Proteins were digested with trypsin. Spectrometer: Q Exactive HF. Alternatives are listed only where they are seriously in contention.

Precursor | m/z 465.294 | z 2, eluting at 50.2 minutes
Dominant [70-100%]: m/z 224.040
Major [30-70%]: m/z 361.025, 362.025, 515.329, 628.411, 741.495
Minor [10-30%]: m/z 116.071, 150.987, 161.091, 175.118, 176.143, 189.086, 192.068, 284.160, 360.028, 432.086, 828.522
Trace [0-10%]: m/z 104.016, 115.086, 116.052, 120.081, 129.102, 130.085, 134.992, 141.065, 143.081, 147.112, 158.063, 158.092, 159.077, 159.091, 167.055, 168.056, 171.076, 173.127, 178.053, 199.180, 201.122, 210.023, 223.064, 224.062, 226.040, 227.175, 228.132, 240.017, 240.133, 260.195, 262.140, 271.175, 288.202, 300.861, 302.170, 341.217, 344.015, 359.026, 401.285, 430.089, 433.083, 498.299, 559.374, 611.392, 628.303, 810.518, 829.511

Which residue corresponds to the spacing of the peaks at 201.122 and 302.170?
The gap comes to 101.048. The residue that fits is threonine (T), residue mass 101.048.

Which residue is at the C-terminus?
Arginine, R.

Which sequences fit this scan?
TVTLQVLR (confident)

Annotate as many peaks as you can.
158.092  y1-NH3
173.127  a2
175.118  y1
201.122  b2
271.175  y2-NH3
284.160  b3-H2O
288.202  y2
302.170  b3
341.217  int(LQV)
498.299  y4-NH3
515.329  y4
628.411  y5
810.518  y7-H2O
828.522  y7

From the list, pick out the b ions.
b2 and b3.